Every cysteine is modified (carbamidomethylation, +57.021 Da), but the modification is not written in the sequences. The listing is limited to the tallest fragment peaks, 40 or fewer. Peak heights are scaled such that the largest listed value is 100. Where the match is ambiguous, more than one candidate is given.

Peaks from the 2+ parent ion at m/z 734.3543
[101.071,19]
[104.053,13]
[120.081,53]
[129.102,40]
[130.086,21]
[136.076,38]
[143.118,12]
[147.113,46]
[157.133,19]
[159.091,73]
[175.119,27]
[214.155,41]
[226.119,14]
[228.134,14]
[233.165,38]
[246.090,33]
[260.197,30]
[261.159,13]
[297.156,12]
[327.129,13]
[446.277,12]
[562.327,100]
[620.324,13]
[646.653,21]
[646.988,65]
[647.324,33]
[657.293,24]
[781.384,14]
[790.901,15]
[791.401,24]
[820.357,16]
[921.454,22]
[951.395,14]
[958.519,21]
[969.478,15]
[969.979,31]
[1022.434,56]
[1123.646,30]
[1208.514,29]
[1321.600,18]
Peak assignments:
- 147.113: y1
- 260.197: y2
- 446.277: y3
- 657.293: b7
- 820.357: b8
- 951.395: b9
- 1022.434: b10
- 1208.514: b11
- 1321.600: b12
- 129.102: y1-18
- 130.086: y1-17
- 104.053: immonium M
- 136.076: immonium Y
- 159.091: immonium W
Candidate peptides: {"RGGSPSDYMAWLK": "99%"}
Chemical formula: C65H98N18O19S | Monoisotopic mass: 1466.6976 Da | Bond coverage: 6 of 12 | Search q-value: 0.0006 | Neutral mass: 1466.694 Da

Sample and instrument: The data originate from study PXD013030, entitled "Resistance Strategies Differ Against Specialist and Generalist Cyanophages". The sample: organism: Synechococcus; treatment: uninfected. The peptides come from proteins digested with trypsin. The measurements used Q Exactive as the mass spectrometer and HCD for fragmentation.